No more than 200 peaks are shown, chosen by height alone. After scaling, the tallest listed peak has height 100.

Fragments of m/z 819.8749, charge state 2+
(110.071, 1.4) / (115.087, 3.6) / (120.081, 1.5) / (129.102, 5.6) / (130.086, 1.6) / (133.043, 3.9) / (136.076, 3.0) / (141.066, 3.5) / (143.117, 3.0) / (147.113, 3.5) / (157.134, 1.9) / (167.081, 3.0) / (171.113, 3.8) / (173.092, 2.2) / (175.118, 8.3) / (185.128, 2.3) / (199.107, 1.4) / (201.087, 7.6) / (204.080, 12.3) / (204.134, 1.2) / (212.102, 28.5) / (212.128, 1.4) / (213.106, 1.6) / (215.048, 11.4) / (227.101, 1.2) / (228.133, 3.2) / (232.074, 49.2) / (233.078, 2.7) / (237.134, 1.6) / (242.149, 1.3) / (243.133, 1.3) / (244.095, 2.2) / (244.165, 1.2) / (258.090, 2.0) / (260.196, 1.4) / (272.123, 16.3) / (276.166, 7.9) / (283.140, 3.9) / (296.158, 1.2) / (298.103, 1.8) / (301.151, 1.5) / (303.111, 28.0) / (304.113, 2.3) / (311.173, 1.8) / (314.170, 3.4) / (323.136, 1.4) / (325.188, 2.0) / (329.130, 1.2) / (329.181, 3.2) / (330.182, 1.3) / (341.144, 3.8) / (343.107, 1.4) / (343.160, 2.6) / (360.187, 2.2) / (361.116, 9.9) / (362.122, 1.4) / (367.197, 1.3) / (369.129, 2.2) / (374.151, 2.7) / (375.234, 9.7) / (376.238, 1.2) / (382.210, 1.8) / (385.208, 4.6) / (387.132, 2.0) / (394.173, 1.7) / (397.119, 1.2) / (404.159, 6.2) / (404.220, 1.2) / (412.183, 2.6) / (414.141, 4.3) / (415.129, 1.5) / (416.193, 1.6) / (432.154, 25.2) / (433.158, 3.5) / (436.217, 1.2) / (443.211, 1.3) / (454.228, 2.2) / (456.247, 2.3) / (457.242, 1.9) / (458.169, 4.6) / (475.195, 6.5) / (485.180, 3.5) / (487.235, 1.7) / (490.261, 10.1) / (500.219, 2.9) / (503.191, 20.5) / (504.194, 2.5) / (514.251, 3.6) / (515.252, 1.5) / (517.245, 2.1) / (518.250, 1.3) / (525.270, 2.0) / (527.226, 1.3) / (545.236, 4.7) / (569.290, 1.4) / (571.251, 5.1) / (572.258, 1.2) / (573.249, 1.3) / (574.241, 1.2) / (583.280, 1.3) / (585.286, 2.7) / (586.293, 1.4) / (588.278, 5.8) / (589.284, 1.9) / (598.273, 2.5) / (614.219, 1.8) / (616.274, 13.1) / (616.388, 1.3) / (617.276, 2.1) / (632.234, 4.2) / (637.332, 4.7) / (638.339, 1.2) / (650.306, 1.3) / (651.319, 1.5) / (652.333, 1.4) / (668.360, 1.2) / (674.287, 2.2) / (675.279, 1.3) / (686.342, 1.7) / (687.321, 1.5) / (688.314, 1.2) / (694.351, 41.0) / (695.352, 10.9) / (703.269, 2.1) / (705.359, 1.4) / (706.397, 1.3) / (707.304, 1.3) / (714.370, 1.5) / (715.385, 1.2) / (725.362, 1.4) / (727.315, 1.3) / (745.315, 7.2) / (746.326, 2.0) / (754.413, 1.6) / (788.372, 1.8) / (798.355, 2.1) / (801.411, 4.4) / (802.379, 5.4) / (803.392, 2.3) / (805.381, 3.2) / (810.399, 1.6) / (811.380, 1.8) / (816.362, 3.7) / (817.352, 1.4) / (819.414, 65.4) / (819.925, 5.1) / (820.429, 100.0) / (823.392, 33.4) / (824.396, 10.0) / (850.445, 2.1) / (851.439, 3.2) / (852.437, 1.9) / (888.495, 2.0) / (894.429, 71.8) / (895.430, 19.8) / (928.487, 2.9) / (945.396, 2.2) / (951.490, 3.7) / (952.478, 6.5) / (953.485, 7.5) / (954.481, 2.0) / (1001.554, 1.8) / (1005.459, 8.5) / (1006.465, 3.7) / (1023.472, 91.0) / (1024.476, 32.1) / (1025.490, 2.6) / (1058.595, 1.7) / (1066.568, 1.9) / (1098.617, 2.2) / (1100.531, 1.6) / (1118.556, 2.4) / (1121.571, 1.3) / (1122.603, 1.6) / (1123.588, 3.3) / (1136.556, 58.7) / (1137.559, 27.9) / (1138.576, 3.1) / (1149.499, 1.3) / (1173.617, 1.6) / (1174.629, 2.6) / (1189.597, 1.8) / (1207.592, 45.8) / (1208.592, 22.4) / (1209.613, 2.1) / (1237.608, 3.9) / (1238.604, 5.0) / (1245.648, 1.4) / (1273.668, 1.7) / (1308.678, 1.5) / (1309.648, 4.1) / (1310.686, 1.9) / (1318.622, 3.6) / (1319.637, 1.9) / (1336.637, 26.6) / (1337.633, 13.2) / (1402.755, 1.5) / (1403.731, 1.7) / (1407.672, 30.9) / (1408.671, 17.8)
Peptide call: AC(+57.02)AEALEAEGFDVTR (confidence 99%)
Mods: carbamidomethylation on C2 | Elemental formula: C68H107N19O26S | Precursor mass error: -0.2 ppm | Bonds covered: 13 of 14 | Measured neutral mass: 1637.735 Da | Order not shown by the fragments: A1-C2
Labelled peaks: 120.081 immonium F, 133.043 immonium C(cam), 157.134 internal AL-CO, 173.092 internal AE-CO, 175.118 y1, 185.128 internal AL, 201.087 internal AE, 204.080 a2, 232.074 b2, 233.078 b2 isotope, 243.133 internal LE, 272.123 internal AEA, 276.166 y2, 296.158 internal EAL-H2O, 303.111 b3, 304.113 b3 isotope, 314.170 internal EAL, 343.107 internal C(+57.02)AE-H2O, 361.116 internal C(+57.02)AE, 362.122 internal C(+57.02)AE isotope, 375.234 y3, 376.238 y3 isotope, 385.208 internal AEAL, 404.159 a4, 414.141 b4-H2O, 432.154 b4, 433.158 b4 isotope, 443.211 internal EALE, 475.195 a5, 485.180 b5-H2O, 490.261 y4, 503.191 b5, 504.194 b5 isotope, 588.278 a6, 589.284 a6 isotope, 616.274 b6, 617.276 b6 isotope, 637.332 y5, 638.339 y5 isotope, 694.351 y6, 695.352 y6 isotope, 745.315 b7, 805.381 y7-H2O, 823.392 y7, 824.396 y7 isotope, 894.429 y8, 895.430 y8 isotope, 945.396 b9, 1005.459 y9-H2O, 1006.465 y9-H2O isotope, 1023.472 y9, 1024.476 y9 isotope, 1136.556 y10, 1137.559 y10 isotope, 1207.592 y11, 1208.592 y11 isotope, 1318.622 y12-H2O, 1319.637 y12-H2O isotope, 1336.637 y12, 1337.633 y12 isotope, 1407.672 y13, 1408.671 y13 isotope

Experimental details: Digested with trypsin. Fragmentation by HCD; spectra measured on Orbitrap Exploris 480.